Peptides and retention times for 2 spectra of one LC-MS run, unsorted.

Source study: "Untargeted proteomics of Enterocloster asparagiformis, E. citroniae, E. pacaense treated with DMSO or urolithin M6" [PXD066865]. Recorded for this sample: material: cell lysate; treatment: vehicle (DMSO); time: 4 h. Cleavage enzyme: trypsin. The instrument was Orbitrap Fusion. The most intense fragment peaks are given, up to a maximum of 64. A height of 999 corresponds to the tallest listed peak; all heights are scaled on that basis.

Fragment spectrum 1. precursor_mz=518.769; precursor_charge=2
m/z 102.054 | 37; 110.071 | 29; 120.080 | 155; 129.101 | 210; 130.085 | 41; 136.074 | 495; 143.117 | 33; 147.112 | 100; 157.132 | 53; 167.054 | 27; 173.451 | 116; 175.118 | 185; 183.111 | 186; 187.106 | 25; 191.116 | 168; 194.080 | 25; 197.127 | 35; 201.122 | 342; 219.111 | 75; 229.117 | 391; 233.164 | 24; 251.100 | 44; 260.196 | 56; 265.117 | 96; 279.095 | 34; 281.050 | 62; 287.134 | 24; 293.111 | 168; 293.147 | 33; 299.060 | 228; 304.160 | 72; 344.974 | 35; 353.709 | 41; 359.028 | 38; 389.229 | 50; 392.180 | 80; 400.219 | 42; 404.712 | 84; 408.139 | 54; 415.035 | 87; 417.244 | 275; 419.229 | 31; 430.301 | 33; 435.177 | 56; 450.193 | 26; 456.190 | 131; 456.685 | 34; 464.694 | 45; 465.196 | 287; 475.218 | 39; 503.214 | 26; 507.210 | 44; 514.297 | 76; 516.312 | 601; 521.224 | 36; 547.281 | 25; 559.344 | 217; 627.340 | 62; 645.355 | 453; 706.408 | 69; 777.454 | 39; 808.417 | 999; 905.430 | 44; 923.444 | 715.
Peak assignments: 175.118 = y1+ | 304.160 = y2+ | 417.244 = y3+ | 516.312 = y4+ | 645.355 = y5+ | 808.417 = y6+ | 404.712 = y6++ | 923.444 = y7+ | 229.117 = b2+ | 392.180 = b3+ | 521.224 = b4+ | 287.134 = y2-NH3+ | 400.219 = y3-NH3+ | 627.340 = y5-H2O+ | 905.430 = y7-H2O+ | 503.214 = b4-H2O+ | 201.122 = a2+ | 251.100 = internal-DY-CO | 265.117 = internal-YE-CO | 279.095 = internal-DY | 293.111 = internal-YE | 408.139 = internal-DYE | 507.210 = internal-DYEV | 102.054 = immonium E | 136.074 = immonium Y
Interpretation: IDYEVLER (prob. 99%)
tR = 84.2 min

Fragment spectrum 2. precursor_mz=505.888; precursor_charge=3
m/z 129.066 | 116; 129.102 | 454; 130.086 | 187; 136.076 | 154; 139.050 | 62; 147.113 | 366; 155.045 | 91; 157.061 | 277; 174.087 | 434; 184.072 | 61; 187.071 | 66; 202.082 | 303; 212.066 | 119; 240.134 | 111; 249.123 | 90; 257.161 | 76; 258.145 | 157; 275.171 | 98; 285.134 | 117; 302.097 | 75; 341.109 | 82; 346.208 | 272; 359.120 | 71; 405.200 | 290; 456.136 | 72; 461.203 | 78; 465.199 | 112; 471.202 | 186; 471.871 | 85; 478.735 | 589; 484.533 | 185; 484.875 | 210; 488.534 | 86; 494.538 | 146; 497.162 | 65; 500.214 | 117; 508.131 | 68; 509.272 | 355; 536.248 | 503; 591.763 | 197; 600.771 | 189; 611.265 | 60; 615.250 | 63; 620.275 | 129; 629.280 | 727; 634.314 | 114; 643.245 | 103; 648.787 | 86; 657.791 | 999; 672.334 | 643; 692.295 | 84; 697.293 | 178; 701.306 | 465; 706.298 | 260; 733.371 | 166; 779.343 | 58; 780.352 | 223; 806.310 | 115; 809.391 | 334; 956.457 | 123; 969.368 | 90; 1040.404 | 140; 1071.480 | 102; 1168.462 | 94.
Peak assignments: 147.113 = y1+ | 275.171 = y2+ | 346.208 = y3+ | 509.272 = y4+ | 672.334 = y5+ | 809.391 = y6+ | 405.200 = y6++ | 956.457 = y7+ | 478.735 = y7++ | 1071.480 = y8+ | 536.248 = y8++ | 600.771 = y9++ | 629.280 = y10++ | 657.791 = y11++ | 701.306 = y12++ | 202.082 = b2+ | 129.102 = y1-H2O+ | 130.086 = y1-NH3+ | 257.161 = y2-H2O+ | 258.145 = y2-NH3+ | 591.763 = y9-H2O++ | 620.275 = y10-H2O++ | 648.787 = y11-H2O++ | 692.295 = y12-H2O++ | 184.072 = b2-H2O+ | 174.087 = a2+ | 500.214 = prec-NH3+++ | 187.071 = internal-GE | 285.134 = internal-FH | 302.097 = internal-GED | 359.120 = internal-GGED | 611.265 = internal-FHYY | 136.076 = immonium Y
Interpretation: NSGGEDFHYYAQK (prob. 99%)
tR = 54.9 min